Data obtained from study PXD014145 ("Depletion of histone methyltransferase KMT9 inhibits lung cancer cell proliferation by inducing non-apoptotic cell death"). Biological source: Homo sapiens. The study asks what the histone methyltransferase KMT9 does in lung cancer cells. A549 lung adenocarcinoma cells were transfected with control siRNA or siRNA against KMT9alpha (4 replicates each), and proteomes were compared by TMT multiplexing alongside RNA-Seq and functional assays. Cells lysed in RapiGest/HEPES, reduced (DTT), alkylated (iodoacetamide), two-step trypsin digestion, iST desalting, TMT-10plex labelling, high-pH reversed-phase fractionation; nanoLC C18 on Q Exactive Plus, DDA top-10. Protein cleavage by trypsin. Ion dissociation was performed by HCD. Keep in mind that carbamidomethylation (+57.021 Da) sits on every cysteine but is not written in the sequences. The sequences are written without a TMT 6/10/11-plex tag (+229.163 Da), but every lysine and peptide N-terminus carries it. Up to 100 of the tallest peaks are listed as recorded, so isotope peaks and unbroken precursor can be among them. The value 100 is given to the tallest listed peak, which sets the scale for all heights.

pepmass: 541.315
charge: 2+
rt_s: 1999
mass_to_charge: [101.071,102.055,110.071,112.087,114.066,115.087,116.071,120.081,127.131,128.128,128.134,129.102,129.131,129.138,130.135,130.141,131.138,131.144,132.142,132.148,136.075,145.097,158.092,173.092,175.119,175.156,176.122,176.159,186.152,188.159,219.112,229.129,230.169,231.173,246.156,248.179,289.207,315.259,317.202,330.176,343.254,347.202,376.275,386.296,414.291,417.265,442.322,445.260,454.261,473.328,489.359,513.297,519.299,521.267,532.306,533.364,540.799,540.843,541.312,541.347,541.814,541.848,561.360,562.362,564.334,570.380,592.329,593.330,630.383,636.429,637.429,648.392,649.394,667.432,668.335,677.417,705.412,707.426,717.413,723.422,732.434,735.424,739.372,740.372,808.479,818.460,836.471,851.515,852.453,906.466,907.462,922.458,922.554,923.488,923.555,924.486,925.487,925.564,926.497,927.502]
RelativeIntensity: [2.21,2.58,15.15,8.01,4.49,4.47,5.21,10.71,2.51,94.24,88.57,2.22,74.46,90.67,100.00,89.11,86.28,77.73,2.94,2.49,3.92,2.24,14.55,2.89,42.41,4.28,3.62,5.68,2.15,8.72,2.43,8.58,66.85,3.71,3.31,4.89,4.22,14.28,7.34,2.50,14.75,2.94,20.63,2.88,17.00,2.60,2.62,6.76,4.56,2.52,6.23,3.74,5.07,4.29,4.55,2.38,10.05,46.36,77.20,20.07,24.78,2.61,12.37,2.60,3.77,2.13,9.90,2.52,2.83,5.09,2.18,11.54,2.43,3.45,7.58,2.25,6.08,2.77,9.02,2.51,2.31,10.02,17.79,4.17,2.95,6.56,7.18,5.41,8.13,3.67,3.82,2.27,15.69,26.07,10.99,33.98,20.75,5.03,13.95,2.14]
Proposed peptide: LAFSSTAR 99%
Cleavages seen: 7 of 7
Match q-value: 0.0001
Protein: Mitochondrial-processing peptidase subunit alpha (PMPCA, Q10713)
Residues: 115-122
Species: Homo sapiens
Peak identities:
immonium R-NH3	112.09
immonium F	120.08
reporter	127.13
reporter	128.13
reporter	128.13
reporter	129.13
reporter	129.14
reporter	130.14
reporter	130.14
reporter	131.14
reporter	131.14
reporter 13C	132.14
reporter 13C	132.15
y1-NH3	158.09
y1	175.12
y1 13C	176.12
y2-NH3	229.13
intact tag	230.17
intact tag 13C	231.17
y2	246.16
a1	315.26
y3-NH3	330.18
b1	343.25
y3	347.20
a2	386.30
b2	414.29
y5	521.27
parent-H2O^2	532.31
a3	533.36
parent^2	541.31
parent^2 13C	541.81
b3	561.36
b3 13C	562.36
b4-H2O	630.38
b4	648.39
b4 13C	649.39
y6	668.34
a5	707.43
b5-H2O	717.41
b5	735.42
y7	739.37
y7 13C	740.37
a6	808.48
b6-H2O	818.46
b6	836.47